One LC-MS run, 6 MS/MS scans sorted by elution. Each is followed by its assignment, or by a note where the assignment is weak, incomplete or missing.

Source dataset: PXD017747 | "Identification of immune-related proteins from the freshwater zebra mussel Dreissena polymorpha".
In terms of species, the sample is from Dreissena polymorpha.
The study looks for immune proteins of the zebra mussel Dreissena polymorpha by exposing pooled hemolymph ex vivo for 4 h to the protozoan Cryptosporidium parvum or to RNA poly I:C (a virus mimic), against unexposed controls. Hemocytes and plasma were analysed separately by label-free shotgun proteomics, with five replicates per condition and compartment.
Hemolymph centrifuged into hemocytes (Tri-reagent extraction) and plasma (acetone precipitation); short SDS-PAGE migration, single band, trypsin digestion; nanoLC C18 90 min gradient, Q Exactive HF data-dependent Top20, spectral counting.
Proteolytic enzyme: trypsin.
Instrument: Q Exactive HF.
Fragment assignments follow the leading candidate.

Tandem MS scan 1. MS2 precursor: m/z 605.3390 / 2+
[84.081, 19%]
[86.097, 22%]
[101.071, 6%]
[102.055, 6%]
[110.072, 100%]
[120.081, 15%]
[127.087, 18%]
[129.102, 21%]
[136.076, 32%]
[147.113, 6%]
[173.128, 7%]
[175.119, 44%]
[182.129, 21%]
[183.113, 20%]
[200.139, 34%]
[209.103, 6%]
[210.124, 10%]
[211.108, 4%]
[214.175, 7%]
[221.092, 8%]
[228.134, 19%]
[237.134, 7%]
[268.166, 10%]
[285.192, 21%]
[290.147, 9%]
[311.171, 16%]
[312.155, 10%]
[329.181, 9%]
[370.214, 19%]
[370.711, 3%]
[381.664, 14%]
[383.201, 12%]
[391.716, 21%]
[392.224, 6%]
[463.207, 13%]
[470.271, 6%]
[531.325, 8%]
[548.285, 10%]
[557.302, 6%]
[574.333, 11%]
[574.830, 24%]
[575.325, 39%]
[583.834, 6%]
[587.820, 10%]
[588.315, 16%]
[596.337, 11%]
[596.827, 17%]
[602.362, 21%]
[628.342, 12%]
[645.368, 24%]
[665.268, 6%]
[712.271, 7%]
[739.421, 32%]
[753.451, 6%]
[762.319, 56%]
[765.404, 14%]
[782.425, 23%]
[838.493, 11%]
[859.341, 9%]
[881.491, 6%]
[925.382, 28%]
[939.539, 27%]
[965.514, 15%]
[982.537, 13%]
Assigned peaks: y1 (175.119) | y2 (290.147) | y4 (574.333) | y5 (645.368) | y6 (782.425) | y6^2+ (391.716) | y7 (881.491) | y8 (982.537) | b2 (228.134) | b3 (329.181) | y4-NH3 (557.302) | y5-NH3 (628.342) | y6-NH3 (765.404) | y6-NH3^2+ (383.201) | y8-NH3 (965.514) | b2-H2O (210.124) | b2-NH3 (211.108) | b3-H2O (311.171) | b3-NH3 (312.155) | b5-NH3 (548.285) | a1 (101.071) | a2 (200.139) | precursor-H2O^2+ (596.337) | precursor-NH3^2+ (596.827) | internal HA (209.103) | internal VH (237.134) | internal LK(carb) (285.192) | immonium L/I (86.097) | immonium H (110.072)
Ranking:
- QVTVHALK(carb)DR, probability 0.90
Calculated monoisotopic mass: 1208.6626 Da | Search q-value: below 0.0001 | Observed mass: 1208.663 Da | Residues whose order the peaks leave open: Q1-V2, L7-K8

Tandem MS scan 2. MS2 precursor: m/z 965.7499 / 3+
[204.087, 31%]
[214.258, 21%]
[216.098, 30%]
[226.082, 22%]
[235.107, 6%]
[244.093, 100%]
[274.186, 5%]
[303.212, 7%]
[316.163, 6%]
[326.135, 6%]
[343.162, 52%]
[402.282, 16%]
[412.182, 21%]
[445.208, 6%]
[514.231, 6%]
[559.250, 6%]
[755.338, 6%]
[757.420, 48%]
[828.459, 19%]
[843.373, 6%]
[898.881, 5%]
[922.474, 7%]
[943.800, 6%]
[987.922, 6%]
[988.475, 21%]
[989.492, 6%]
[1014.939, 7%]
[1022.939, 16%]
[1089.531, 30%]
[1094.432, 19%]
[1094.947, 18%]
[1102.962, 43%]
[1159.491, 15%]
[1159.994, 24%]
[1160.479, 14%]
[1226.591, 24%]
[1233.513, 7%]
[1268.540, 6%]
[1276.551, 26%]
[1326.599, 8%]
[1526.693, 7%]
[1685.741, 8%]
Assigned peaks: y2 (303.212) | y3 (402.282) | y6 (757.420) | y7 (828.459) | y8 (988.475) | y9 (1089.531) | y10 (1226.591) | y14 (1685.741) | y14^2+ (843.373) | y17^2+ (1022.939) | y18^2+ (1102.962) | y19^2+ (1159.491) | y21^2+ (1276.551) | b2 (244.093) | b3 (343.162) | y15-NH3^2+ (898.881) | y18-NH3^2+ (1094.432) | b2-H2O (226.082) | b3-NH3 (326.135) | b4-H2O (412.182) | b5-H2O (559.250) | a2 (216.098) | internal SF (235.107) | y19^2+ iso1 (1159.994)
Ranking:
- NEVSFIC(cam)AC(cam)QC(cam)NGQHTC(cam)APEEVRK picked at isotope +1, probability 0.90
Calculated monoisotopic mass: 2893.2364 Da | Observed mass: 2894.228 Da (M+1 peak) | Residues whose order the peaks leave open: N1-E2, S4-F5, A8-Q10, C11-Q14, P19-E21, R23-K24

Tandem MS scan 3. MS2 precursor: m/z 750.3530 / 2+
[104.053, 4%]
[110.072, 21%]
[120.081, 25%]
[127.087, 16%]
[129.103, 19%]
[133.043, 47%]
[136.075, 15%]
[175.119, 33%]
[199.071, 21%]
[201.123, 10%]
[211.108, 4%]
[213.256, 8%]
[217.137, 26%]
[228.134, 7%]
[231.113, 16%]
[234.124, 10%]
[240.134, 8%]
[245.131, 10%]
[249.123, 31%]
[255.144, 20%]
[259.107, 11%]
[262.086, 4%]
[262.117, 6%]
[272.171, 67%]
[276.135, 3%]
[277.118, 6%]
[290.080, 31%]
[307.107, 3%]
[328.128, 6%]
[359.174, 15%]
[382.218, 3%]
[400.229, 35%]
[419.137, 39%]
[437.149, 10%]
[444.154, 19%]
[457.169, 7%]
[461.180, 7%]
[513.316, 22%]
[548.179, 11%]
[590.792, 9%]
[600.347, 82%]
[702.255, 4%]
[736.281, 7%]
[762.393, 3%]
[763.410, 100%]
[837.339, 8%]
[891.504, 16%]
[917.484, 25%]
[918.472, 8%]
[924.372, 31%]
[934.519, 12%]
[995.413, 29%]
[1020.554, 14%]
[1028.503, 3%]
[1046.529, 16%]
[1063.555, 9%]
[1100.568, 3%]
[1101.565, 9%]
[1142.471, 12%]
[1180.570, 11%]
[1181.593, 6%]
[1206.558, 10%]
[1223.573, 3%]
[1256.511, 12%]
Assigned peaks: y1 (175.119) | y2 (272.171) | y3 (400.229) | y4 (513.316) | y5 (600.347) | y6 (763.410) | y7 (934.519) | y8 (1063.555) | y9 (1223.573) | b2 (277.118) | b3 (437.149) | y2-NH3 (255.144) | y3-H2O (382.218) | y7-NH3 (917.484) | y8-NH3 (1046.529) | y9-NH3 (1206.558) | b2-H2O (259.107) | b3-H2O (419.137) | b4-H2O (548.179) | a2 (249.123) | internal SI (201.123) | internal C(cam)E-CO (262.086) | internal C(cam)E (290.080) | internal C(cam)EK(carb) (461.180) | immonium F (120.081) | immonium C(cam) (133.043) | immonium Y (136.075)
Ranking:
- EFC(cam)EK(carb)YSIQPR, probability 0.90
Calculated monoisotopic mass: 1498.6875 Da | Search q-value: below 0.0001 | Observed mass: 1498.691 Da | Residues whose order the peaks leave open: E1-F2

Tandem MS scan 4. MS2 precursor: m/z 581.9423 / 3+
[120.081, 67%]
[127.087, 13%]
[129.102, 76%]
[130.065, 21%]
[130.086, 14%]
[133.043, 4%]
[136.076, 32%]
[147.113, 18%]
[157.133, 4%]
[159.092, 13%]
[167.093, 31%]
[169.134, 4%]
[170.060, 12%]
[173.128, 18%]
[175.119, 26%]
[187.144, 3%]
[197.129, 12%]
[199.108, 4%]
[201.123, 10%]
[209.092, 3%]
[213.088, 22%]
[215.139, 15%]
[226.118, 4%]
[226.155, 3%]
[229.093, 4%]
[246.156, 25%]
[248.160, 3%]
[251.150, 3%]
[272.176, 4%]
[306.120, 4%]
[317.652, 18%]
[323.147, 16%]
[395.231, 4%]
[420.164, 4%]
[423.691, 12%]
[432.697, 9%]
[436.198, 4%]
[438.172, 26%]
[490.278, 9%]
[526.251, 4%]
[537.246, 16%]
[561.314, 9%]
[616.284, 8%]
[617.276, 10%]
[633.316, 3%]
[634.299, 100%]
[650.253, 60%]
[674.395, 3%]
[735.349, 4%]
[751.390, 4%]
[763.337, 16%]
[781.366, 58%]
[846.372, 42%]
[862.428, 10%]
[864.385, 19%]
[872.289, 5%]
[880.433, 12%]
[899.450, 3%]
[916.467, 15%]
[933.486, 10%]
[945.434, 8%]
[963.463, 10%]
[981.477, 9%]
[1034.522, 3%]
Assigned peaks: y1 (175.119) | y3 (436.198) | y4 (537.246) | y5 (634.299) | y5^2+ (317.652) | y6 (781.366) | y7 (880.433) | y8 (981.477) | b2 (323.147) | b3 (438.172) | b5 (650.253) | b6 (763.337) | b7 (864.385) | b7^2+ (432.697) | b8 (963.463) | y5-H2O (616.284) | y5-NH3 (617.276) | y7-H2O (862.428) | b2-NH3 (306.120) | b3-H2O (420.164) | b7-H2O (846.372) | b7-H2O^2+ (423.691) | a1 (167.093) | internal TV-CO (173.128) | internal IT-CO (187.144) | internal IT-H2O (197.129) | internal PT (199.108) | internal TV (201.123) | internal DP (213.088) | internal IT (215.139) | immonium F (120.081) | immonium C(cam) (133.043)
Ranking:
- H(cam)QDPDITVFPTC(cam)TR, probability 0.70
- another sequence or form, probability 0.30
Observed mass: 1742.805 Da

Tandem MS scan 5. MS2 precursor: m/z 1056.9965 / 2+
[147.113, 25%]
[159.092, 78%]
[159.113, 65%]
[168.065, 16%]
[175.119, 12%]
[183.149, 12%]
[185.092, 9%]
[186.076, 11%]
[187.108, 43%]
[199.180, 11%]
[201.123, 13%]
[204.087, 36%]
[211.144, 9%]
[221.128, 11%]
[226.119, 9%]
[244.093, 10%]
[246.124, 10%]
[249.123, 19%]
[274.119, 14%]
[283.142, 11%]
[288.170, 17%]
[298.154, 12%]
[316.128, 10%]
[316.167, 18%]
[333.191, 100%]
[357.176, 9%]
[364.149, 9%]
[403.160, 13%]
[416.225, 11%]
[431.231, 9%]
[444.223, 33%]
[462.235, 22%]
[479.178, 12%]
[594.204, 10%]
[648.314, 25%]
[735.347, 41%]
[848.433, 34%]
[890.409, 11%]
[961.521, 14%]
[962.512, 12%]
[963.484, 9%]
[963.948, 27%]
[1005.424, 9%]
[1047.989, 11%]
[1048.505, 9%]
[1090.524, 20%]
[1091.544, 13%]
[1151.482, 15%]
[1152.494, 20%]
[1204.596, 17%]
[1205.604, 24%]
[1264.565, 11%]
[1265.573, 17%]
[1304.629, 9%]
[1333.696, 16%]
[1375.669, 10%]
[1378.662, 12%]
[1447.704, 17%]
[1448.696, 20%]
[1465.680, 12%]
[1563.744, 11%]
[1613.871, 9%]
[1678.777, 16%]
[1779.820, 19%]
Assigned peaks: y1 (147.113) | y2 (333.191) | y3 (462.235) | y4 (648.314) | y5 (735.347) | y6 (848.433) | y7 (961.521) | y9 (1205.604) | y10 (1333.696) | y11 (1448.696) | y12 (1563.744) | y13 (1678.777) | y14 (1779.820) | y14^2+ (890.409) | y15^2+ (963.948) | b2 (187.108) | b10 (1152.494) | b11 (1265.573) | b12 (1378.662) | b13 (1465.680) | y3-H2O (444.223) | b3-H2O (316.167) | b9-H2O (1005.424) | a2 (159.113) | precursor-H2O^2+ (1047.989) | precursor-NH3^2+ (1048.505) | internal LS (201.123) | internal FT-CO (221.128) | internal SW-CO (246.124) | internal FT (249.123) | internal SW (274.119) | internal SWE (403.160) | internal FTDD (479.178) | immonium W (159.092)
Ranking:
- SVFTDDDKN(deam)EILSWEWK, probability 0.75
- another sequence or form, probability 0.25
Observed mass: 2111.978 Da

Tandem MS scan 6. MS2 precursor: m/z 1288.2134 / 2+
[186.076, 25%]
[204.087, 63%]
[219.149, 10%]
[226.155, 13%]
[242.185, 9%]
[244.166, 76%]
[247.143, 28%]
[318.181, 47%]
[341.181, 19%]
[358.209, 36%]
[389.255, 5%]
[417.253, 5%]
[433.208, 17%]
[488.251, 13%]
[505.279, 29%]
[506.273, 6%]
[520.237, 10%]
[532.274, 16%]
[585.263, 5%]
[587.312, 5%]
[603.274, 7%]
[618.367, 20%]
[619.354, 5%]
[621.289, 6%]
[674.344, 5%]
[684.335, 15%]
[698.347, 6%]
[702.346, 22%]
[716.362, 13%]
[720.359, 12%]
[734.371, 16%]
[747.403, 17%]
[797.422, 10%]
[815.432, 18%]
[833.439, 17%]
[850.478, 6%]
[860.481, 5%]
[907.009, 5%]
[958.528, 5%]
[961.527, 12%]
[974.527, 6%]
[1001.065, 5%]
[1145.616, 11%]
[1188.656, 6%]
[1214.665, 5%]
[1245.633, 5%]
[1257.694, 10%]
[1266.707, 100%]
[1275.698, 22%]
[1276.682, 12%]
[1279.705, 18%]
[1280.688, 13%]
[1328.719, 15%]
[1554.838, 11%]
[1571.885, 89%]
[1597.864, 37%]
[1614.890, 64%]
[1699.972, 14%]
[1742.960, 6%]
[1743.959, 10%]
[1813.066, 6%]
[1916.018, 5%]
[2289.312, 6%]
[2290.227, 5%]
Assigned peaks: y2 (244.166) | y3 (358.209) | y4 (505.279) | y5 (618.367) | y6 (747.403) | y7 (860.481) | y8 (974.527) | y10 (1188.656) | y11 (1275.698) | y14 (1614.890) | y15 (1742.960) | b2 (247.143) | b3 (318.181) | b4 (417.253) | b5 (532.274) | b7 (720.359) | b8 (833.439) | b9 (961.527) | y2-H2O (226.155) | y3-NH3 (341.181) | y4-NH3 (488.251) | y11-H2O (1257.694) | y14-NH3 (1597.864) | b7-H2O (702.346) | b8-H2O (815.432) | a2 (219.149) | a4 (389.255) | precursor-NH3^2+ (1279.705) | internal LK (242.185) | internal FAVD (433.208) | y15 iso1 (1743.959)
Ranking:
- VFAVDSTLKPAK(carb)STLNIEIFNPK, probability 0.85
- another sequence or form, probability 0.15
Calculated monoisotopic mass: 2574.4057 Da | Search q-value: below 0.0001 | Observed mass: 2574.412 Da | Residues whose order the peaks leave open: V1-F2, S6-T7, P10-K12, T14-L15, P22-K23